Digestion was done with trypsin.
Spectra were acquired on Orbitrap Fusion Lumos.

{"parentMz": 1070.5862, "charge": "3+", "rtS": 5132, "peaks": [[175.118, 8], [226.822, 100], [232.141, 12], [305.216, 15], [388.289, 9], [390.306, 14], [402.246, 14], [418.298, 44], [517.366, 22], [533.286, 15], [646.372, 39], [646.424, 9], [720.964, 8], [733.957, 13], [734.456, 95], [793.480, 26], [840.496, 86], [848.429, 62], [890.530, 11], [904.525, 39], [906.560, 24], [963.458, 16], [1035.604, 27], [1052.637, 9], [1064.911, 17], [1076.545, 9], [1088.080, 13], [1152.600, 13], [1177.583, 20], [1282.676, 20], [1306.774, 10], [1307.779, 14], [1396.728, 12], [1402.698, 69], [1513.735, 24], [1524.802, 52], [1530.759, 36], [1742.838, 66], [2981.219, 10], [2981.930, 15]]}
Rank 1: [TMTpro]-IVEFIEK[TMTpro]PDQPQTLDSDIMAVGR (moderate) / [TMTpro]-IVEFIEK[TMTpro]PDQPQTLDSDLMAVGR (very low)
These differ only by I and L, which have the same mass.
Precursor neutral mass: 3208.737 Da
Peak assignments (first sequence): {"175.118": "y1", "232.141": "y2", "402.246": "y4", "533.286": "y5", "646.372": "y6", "848.429": "y8", "963.458": "y9", "1076.545": "y10", "1177.583": "y11", "1402.698": "y13", "1530.759": "y14", "1742.838": "y16", "1088.080": "y17^2", "1152.600": "y18^2", "1396.728": "y22^2", "418.298": "b1", "517.366": "b2", "793.480": "b4", "906.560": "b5", "1035.604": "b6", "734.456": "b7^2", "840.496": "b9^2", "904.525": "b10^2", "1513.735": "y14-17", "390.306": "a1", "1064.911": "parent-17^3", "305.216": "whole tag"}